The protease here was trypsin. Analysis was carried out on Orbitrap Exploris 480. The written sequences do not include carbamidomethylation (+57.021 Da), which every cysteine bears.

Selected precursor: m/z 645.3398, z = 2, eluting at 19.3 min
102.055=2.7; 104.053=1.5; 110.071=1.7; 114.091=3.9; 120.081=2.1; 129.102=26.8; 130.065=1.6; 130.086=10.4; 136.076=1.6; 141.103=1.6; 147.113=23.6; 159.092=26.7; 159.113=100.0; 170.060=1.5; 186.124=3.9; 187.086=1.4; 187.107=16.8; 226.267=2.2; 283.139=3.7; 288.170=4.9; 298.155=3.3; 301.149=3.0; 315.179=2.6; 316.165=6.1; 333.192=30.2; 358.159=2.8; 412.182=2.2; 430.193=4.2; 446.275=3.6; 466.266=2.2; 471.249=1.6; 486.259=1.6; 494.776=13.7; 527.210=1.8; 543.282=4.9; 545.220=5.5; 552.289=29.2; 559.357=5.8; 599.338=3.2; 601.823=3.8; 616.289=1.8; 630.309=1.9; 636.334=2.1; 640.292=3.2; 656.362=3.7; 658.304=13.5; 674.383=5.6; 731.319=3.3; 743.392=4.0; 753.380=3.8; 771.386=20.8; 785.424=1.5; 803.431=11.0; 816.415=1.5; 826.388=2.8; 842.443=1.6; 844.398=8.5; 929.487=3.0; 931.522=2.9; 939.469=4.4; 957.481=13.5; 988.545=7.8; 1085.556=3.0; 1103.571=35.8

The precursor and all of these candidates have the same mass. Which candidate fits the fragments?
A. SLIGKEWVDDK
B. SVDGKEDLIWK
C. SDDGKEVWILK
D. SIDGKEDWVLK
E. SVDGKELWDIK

Answer B: SVDGKEDLIWK.

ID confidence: confident, 99%
Explained peaks: {"159.11": "a2", "1103.57": "y9", "333.19": "y2", "552.29": "y9++", "129.10": "y1-H2O", "159.09": "W immonium", "147.11": "y1", "187.11": "b2", "494.78": "y8++", "957.48": "b9", "803.43": "y6", "130.09": "y1-NH3", "844.40": "b8", "988.55": "y8", "316.17": "y2-NH3", "559.36": "y4", "674.38": "y5", "543.28": "y9-H2O++", "939.47": "b9-H2O", "430.19": "internal DGKE", "186.12": "internal GK", "601.82": "y10++", "446.28": "y3", "731.32": "b7", "301.15": "internal DGK", "929.49": "a9", "1085.56": "y9-H2O", "931.52": "y7", "826.39": "b8-H2O", "358.16": "internal EDL", "102.06": "E immonium", "315.18": "y2-H2O", "466.27": "y7++", "636.33": "prec-H2O++", "616.29": "b6", "486.26": "y8-NH3++", "785.42": "y6-H2O"}